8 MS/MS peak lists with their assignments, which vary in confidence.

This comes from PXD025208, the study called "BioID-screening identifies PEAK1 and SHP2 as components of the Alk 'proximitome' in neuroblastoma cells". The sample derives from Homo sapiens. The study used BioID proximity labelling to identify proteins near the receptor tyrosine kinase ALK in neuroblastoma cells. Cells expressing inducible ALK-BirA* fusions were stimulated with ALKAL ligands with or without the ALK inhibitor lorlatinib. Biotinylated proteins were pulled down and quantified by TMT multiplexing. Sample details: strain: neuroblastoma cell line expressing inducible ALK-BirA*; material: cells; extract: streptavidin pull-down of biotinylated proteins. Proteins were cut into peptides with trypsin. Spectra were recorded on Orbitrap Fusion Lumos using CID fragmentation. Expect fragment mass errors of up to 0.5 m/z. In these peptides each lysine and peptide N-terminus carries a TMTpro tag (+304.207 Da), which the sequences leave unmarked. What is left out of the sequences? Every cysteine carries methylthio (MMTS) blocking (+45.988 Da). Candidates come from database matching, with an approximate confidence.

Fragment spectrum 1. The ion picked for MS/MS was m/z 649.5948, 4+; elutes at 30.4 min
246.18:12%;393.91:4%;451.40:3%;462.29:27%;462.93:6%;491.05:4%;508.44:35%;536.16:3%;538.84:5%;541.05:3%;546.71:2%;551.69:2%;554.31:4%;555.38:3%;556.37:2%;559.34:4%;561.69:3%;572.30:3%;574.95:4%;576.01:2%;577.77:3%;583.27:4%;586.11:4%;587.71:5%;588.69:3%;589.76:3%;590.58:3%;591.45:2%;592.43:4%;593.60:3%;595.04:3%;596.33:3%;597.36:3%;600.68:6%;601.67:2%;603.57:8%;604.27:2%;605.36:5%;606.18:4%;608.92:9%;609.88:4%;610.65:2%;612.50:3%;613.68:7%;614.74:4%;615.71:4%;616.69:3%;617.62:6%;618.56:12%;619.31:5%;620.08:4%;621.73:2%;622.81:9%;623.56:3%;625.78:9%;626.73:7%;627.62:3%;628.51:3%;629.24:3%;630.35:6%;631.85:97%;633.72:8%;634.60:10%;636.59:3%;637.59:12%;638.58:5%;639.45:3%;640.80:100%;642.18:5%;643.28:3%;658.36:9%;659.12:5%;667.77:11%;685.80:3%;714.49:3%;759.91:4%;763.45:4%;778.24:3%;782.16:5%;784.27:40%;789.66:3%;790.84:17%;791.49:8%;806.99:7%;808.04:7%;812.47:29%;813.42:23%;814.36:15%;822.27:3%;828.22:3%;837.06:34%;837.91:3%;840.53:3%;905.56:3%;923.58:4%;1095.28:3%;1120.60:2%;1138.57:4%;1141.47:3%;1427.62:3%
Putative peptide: KADGPPGPHDGGDRPSAEAR [99%]
Elemental formula: C97[13C]14H177N31[15N]4O36
Mass error: +2.1 ppm
Assigned peaks:
246.18,y2+
630.35,y6+
508.44,y10++
634.60,y12++
759.91,y15++
837.06,y17++
923.58,b3+
462.29,b3++
790.84,b10++
784.27,b18+++
625.78,y12-NH3++ or y12-H2O++

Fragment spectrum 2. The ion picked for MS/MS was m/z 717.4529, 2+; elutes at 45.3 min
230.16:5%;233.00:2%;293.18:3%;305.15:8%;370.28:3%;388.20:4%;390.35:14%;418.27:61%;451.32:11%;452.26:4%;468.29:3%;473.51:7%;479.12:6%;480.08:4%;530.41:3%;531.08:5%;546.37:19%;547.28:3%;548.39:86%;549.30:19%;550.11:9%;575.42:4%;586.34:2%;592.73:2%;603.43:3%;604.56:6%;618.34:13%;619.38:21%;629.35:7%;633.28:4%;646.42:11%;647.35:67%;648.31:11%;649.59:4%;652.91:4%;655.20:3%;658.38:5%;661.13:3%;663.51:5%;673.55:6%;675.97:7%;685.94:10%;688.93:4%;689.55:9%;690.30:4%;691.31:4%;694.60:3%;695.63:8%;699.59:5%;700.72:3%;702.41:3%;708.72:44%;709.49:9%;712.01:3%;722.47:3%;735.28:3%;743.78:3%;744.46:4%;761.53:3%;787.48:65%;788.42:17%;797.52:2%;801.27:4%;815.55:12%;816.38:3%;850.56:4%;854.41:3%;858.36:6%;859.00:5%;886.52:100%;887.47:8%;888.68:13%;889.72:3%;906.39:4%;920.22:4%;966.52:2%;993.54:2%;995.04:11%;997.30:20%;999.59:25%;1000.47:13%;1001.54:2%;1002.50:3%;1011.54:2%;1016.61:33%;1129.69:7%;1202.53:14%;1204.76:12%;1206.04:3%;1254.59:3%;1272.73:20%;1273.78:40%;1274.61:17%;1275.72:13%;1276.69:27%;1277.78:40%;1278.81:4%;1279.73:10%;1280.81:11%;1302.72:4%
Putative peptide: IQTPAAPK [99%]
Elemental formula: C53[13C]14H114N12[15N]4O17
Mass error: +0.9 ppm
Assigned peaks:
451.32,y1+
548.39,y2+
787.48,y5+
888.68,y6+
1016.61,y7+
418.27,b1+
546.37,b2+
647.35,b3+
744.46,b4+
815.55,b5+
886.52,b6+
530.41,y2-H2O+
999.59,y7-NH3+
629.35,b3-H2O+
797.52,b5-H2O+
966.52,b7-NH3+
390.35,a1+
619.38,y3+ or a3+
708.72,parent-H2O++
452.26,y1+ 13C
547.28,b2+ 13C
549.30,y2+ 13C
648.31,b3+ 13C
788.42,y5+ 13C
816.38,b5+ 13C
887.47,b6+ 13C
889.72,y6+ 13C
1000.47,y7-NH3+ 13C

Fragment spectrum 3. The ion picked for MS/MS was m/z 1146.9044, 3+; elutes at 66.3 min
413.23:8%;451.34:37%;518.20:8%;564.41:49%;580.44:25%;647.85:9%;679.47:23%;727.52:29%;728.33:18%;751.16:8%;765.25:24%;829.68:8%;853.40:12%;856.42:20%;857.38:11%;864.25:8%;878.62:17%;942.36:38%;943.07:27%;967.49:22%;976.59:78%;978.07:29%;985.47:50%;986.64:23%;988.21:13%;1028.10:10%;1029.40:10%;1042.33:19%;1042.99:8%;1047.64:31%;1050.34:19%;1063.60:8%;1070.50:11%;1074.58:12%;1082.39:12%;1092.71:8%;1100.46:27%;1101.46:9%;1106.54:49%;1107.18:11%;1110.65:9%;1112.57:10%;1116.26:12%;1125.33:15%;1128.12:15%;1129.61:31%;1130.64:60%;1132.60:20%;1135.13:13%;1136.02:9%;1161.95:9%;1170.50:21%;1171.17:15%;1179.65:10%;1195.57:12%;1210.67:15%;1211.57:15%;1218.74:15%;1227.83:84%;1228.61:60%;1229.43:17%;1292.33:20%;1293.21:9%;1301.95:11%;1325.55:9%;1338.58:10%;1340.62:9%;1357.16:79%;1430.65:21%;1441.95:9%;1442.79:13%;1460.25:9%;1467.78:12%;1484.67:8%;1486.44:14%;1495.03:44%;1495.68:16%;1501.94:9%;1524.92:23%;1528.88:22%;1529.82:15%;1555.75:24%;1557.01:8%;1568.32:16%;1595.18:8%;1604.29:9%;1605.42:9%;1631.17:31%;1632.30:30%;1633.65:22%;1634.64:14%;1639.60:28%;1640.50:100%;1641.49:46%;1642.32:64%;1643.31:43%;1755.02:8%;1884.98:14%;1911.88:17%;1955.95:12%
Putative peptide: SFGTRPLSSGFSPEEAQQQDEEFEK [99%]
Elemental formula: C138[13C]14H230N34[15N]4O52
Mass error: +1.2 ppm
Assigned peaks:
451.34,y1+
580.44,y2+
727.52,y3+
856.42,y4+
985.47,y5+
1100.46,y6+
1484.67,y9+
1555.75,y10+
853.40,b5+
1063.60,b7+
647.85,b10++
1528.88,b12+
765.25,b12++
1755.02,b14+
942.36,b15++
978.07,b16++
1042.33,b17++
1106.54,b18++
1170.50,b19++
1227.83,b20++
1292.33,b21++
1430.65,b23++
1495.03,b24++
1210.67,y7-H2O+
1338.58,y8-H2O+
1467.78,y9-NH3+
1092.71,y16-H2O++
1132.60,b8-H2O+
1218.74,b20-H2O++
967.49,y5-H2O+ or y23+++
1441.95,b11+ or y23-H2O++
728.33,y3+ 13C
857.38,y4+ 13C
986.64,y5+ 13C
1529.82,b12+ 13C

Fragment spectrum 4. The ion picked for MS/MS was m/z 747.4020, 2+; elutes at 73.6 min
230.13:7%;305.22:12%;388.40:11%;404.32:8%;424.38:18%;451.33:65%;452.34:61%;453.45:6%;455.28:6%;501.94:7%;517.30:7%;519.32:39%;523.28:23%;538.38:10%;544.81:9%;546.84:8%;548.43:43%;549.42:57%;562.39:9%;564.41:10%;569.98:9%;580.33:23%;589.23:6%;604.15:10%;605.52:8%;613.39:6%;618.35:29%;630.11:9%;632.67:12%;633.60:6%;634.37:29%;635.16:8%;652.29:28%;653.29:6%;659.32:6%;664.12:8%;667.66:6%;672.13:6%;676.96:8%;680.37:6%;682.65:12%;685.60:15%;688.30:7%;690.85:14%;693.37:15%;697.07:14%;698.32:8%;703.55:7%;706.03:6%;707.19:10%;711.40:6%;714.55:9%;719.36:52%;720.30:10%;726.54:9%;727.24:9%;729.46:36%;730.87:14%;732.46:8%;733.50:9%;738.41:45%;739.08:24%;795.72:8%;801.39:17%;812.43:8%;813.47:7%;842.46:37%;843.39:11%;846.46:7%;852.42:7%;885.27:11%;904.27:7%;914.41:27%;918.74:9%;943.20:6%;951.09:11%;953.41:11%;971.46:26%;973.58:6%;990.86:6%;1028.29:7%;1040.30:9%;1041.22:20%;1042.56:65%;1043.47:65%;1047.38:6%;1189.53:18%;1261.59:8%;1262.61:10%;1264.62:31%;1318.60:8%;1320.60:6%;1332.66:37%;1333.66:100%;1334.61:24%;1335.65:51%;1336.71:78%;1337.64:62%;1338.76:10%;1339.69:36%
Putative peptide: FAECLEK [99%]
Elemental formula: C54[13C]14H110N10[15N]4O18S2
Mass error: -1.4 ppm
Assigned peaks:
451.33,y1+
580.33,y2+
693.37,y3+
842.46,y4+
971.46,y5+
1042.56,y6+
523.28,b2+
652.29,b3+
801.39,b4+
914.41,b5+
1043.47,b6+
562.39,y2-H2O+
634.37,b3-H2O+
424.38,a1+
738.41,parent-H2O++
653.29,b3+ 13C
843.39,y4+ 13C

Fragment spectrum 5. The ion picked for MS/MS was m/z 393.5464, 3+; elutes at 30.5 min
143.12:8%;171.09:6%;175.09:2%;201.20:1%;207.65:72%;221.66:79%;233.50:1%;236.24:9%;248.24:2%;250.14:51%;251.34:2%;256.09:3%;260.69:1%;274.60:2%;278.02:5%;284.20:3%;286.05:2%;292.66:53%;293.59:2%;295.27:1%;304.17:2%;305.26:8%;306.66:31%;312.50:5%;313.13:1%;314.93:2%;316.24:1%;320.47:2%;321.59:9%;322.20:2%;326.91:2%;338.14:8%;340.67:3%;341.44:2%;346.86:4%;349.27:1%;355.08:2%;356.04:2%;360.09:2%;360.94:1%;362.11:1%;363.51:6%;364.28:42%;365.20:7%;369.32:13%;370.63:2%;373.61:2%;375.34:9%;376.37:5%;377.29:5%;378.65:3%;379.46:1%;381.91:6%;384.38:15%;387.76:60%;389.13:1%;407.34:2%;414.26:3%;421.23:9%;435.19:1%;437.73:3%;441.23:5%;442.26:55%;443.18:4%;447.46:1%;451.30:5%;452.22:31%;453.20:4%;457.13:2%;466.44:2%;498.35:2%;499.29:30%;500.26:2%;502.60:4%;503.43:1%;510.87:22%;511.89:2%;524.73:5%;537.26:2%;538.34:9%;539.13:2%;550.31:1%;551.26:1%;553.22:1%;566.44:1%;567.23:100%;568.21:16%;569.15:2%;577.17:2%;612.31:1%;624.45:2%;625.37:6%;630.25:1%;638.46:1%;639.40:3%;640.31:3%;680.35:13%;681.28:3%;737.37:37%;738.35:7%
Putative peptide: HGLDNYR [99%]
Elemental formula: C45[13C]7H80N14[15N]2O15
Mass error: +0.8 ppm
Assigned peaks:
175.09,y1+
338.14,y2+
452.22,y3+
567.23,y4+
284.20,y4++
680.35,y5+
340.67,y5++
737.37,y6+
369.32,y6++
442.26,b1+
221.66,b1++
499.29,b2+
250.14,b2++
306.66,b3++
364.28,b4++
421.23,b5++
414.26,a1+
387.76,parent-H2O+++
443.18,b1+ 13C
453.20,y3+ 13C
500.26,b2+ 13C
568.21,y4+ 13C
681.28,y5+ 13C
738.35,y6+ 13C

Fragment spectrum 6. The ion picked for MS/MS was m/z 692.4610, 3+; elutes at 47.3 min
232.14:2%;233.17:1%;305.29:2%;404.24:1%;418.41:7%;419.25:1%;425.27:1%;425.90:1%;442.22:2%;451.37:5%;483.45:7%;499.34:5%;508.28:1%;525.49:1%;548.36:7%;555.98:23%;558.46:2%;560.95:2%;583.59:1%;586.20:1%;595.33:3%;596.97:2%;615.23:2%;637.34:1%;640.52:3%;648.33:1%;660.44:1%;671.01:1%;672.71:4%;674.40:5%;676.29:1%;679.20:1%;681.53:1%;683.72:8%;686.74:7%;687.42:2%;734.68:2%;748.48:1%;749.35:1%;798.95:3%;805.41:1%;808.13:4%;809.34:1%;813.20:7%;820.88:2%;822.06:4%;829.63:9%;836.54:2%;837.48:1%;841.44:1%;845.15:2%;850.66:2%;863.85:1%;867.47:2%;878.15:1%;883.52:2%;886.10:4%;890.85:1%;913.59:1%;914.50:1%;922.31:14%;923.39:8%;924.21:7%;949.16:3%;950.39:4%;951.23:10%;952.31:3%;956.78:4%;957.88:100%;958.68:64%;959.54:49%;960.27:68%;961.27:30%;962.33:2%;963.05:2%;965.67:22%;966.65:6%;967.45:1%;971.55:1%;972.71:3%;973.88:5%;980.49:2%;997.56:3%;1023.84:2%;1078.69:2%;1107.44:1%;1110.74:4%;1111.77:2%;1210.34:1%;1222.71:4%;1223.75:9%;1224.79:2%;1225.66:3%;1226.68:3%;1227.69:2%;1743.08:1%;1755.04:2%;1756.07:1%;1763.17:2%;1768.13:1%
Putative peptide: IKDINKK [80%] or LKDLNKK [10%]
The sequence fits with Ile and with Leu.
Assigned peaks, assuming the first:
451.37,y1+
883.52,y2+
997.56,y3+
499.34,y3++
1110.74,y4+
555.98,y4++
1225.66,y5+
829.63,y6++
418.41,b1+
965.67,b3+
483.45,b3++
596.97,b5++
813.20,b6++
686.74,parent-H2O+++
419.25,b1+ 13C
966.65,b3+ 13C
1111.77,y4+ 13C
1226.68,y5+ 13C

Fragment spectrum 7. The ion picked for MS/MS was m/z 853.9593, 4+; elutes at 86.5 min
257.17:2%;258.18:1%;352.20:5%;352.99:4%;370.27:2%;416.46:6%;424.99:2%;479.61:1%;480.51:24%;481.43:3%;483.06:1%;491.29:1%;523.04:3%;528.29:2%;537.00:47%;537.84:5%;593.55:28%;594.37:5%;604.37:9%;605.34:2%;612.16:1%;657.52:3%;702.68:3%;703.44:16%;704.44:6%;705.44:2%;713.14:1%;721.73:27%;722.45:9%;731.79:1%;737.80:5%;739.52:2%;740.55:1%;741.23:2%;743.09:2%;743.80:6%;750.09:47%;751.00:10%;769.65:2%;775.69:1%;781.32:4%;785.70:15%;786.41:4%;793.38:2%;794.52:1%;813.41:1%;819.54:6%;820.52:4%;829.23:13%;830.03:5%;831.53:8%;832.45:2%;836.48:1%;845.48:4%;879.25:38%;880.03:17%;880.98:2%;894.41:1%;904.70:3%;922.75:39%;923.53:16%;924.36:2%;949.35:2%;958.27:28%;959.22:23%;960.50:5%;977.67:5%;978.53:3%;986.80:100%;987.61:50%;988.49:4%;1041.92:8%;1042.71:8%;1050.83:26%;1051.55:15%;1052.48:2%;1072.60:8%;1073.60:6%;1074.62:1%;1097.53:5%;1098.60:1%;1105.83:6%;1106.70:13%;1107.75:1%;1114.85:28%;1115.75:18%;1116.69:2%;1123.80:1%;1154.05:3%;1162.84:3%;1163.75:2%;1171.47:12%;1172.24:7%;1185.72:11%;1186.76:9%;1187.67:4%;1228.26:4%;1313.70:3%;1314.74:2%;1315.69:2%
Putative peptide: ADIVQQLLQQGASPNAATTSGYTPLHLSAR [99%]
Elemental formula: C142[13C]7H243N41[15N]2O48
Mass error: +0.3 ppm
Assigned peaks:
793.38,y7+
879.25,y17++
922.75,y18++
958.27,y19++
986.80,y20++
1050.83,y21++
1171.47,y23++
604.37,b3+
703.44,b4+
831.53,b5+
480.51,b6++
1072.60,b7+
537.00,b7++
1185.72,b8+
593.55,b8++
1313.70,b9+
750.09,b11++
785.70,b12++
829.23,b13++
1106.70,b19++
1114.85,y22++ or y10+
605.34,b3+ 13C
704.44,b4+ 13C
794.52,y7+ 13C
832.45,b5+ 13C
1073.60,b7+ 13C
1186.76,b8+ 13C
1314.74,b9+ 13C

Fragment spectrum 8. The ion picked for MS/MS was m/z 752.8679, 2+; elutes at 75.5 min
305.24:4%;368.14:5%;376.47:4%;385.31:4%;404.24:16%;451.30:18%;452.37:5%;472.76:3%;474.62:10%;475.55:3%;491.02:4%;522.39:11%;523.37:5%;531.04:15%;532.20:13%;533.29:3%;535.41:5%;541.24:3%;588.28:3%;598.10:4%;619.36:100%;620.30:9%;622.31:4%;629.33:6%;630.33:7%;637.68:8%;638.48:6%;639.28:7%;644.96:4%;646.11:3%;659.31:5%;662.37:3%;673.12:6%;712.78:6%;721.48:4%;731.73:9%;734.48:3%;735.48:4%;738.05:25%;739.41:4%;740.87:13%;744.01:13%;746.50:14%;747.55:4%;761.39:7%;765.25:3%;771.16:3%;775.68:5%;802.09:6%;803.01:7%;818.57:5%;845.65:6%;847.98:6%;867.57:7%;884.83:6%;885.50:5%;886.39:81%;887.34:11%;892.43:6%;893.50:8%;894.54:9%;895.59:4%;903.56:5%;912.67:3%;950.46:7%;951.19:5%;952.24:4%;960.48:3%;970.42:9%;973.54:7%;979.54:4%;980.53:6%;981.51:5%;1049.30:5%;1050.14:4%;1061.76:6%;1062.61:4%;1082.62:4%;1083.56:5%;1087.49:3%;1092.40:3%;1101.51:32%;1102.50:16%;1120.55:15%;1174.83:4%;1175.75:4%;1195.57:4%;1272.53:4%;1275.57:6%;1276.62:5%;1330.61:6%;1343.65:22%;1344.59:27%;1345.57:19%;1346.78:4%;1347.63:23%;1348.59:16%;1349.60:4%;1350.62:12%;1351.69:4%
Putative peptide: VMSCDSFPIR [99%]
Elemental formula: C58[13C]7H106N14[15N]2O18S3
Mass error: +0.3 ppm
Assigned peaks:
385.31,y3+
619.36,y5+
734.48,y6+
970.42,y8+
1101.51,y9+
404.24,b1+
535.41,b2+
622.31,b3+
886.39,b5+
973.54,b6+
1120.55,b7+
1330.61,b9+
744.01,parent-H2O++
620.30,y5+ 13C
887.34,b5+ 13C